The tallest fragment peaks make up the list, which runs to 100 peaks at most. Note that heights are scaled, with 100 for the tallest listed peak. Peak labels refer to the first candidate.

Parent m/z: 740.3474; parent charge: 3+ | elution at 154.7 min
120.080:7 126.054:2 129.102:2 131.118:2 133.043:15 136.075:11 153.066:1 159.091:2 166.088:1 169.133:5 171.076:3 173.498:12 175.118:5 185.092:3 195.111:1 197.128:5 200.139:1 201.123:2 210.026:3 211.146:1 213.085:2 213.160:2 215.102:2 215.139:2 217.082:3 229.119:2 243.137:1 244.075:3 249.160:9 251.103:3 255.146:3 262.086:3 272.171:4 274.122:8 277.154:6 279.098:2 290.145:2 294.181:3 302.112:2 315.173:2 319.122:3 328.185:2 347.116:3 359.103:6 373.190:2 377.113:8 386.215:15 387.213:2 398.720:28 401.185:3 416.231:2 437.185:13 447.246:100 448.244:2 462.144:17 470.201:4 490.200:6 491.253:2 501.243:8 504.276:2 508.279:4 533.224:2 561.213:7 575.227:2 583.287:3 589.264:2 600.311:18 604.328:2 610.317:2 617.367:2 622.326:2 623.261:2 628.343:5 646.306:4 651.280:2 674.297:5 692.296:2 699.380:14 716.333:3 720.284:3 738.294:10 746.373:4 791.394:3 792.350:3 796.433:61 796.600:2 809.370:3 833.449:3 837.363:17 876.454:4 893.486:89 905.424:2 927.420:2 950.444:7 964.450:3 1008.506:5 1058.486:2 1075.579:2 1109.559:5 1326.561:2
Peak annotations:
y1 +R 175.12
y2 +P 272.17
y3 +N 386.22
y4 +D 501.24
y5 +V 600.31
y6 +V 699.38
y7 +P 796.43
y7++ 398.72
y8 +P 893.49
y8++ 447.25
y9 +D 1008.51
y10 +T 1109.56
b2 +YL 277.15
b3 +C[Carbamidomethyl] 437.19
b4 +W 623.26
b5 +D 738.29
b6 +V 837.36
b7 +L 950.44
b10 +C[Carbamidomethyl]TD 1326.56
y2-NH3 255.15
y5-NH3 583.29
y8-NH3 876.45
b5-H2O 720.28
a2 249.16
a6 809.37
int PV-CO 169.13
int PP 195.11
int PV 197.13
int VL 213.16
int DV 215.10
int TD 217.08
int C[Carbamidomethyl]T-H2O 244.08
int C[Carbamidomethyl]T 262.09
int LC[Carbamidomethyl] 274.12
int PPV 294.18
int WD 302.11
int C[Carbamidomethyl]W-CO 319.12
int DVL 328.19
int C[Carbamidomethyl]W 347.12
int C[Carbamidomethyl]TD-H2O 359.10
int VLC[Carbamidomethyl] 373.19
int C[Carbamidomethyl]TD 377.11
int WDV 401.19
int C[Carbamidomethyl]WD 462.14
int LC[Carbamidomethyl]TD 490.20
int PPVVD 508.28
int C[Carbamidomethyl]WDV 561.21
int LC[Carbamidomethyl]WD 575.23
immonium C(cam) 133.04
immonium Y 136.08
immonium W 159.09
Top hit: YLC[Carbamidomethyl]WDVLC[Carbamidomethyl]TDPPVVDNPR
Probability: 0.99
Modifications: carbamidomethylation on C3 and carbamidomethylation on C8
Theoretical neutral mass: 2218.0187 Da
Share of listed intensity explained: 81%
Protein match: Lysosomal alpha-mannosidase (Man2b1, O09159)
Protein positions: 266-283

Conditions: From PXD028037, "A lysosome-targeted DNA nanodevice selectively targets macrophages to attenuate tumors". The specimen is from Mus musculus. Proteins were subjected to digestion with trypsin. Instrument: Orbitrap Fusion Lumos; fragmentation: HCD.